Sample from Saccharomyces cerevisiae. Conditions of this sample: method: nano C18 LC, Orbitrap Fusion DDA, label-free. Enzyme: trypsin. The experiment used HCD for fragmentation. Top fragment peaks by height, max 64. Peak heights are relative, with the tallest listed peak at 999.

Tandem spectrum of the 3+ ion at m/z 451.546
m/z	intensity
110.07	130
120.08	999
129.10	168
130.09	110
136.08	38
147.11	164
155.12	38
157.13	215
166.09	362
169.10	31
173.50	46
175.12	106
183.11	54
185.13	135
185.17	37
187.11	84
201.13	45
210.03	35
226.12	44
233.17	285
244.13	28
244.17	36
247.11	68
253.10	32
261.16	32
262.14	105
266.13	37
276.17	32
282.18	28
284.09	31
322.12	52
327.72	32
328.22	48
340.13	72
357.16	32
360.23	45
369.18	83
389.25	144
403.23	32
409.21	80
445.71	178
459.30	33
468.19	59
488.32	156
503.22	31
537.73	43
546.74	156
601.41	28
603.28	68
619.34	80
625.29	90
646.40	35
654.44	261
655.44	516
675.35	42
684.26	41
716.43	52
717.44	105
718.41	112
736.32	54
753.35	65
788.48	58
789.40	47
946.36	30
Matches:
1. FLSDHQSEFDK, 0.99
Modifications: none; Calculated monoisotopic mass: 1351.6044 Da; Backbone bonds with an ion: 9 of 10; Protein match: Uncharacterized trans-sulfuration enzyme YHR112C (YHR112C, P38716); Precursor neutral mass: 1351.616 Da; Residues whose order the peaks leave open: S7-E8
Assignments:
110.07	130	imm H
120.08	999	imm F
129.10	168	y_1-H2O
130.09	110	y_1-NH3
136.08	38	n/a
147.11	164	y_1
155.12	38	n/a
157.13	215	n/a
166.09	362	n/a
169.10	31	n/a
173.50	46	n/a
175.12	106	n/a
183.11	54	LS-H2O internal
185.13	135	n/a
185.17	37	n/a
187.11	84	n/a
201.13	45	LS internal
210.03	35	n/a
226.12	44	n/a
233.17	285	a_2
244.13	28	y_2-H2O
244.17	36	n/a
247.11	68	n/a
253.10	32	DH internal
261.16	32	b_2
262.14	105	y_2
266.13	37	HQ internal
276.17	32	n/a
282.18	28	n/a
284.09	31	n/a
322.12	52	SDH-H2O internal
327.72	32	n/a
328.22	48	n/a
340.13	72	SDH internal
357.16	32	n/a
360.23	45	n/a
369.18	83	n/a
389.25	144	n/a
403.23	32	n/a
409.21	80	y_3
445.71	178	y_7++
459.30	33	n/a
468.19	59	SDHQ internal
488.32	156	n/a
503.22	31	y_8++
537.73	43	b_9-NH3++
546.74	156	y_9++
601.41	28	n/a
603.28	68	y_10++
619.34	80	n/a
625.29	90	y_5
646.40	35	n/a
654.44	261	n/a
655.44	516	n/a
675.35	42	n/a
684.26	41	n/a
716.43	52	n/a
717.44	105	n/a
718.41	112	n/a
736.32	54	y_6-NH3
753.35	65	y_6
788.48	58	n/a
789.40	47	n/a
946.36	30	n/a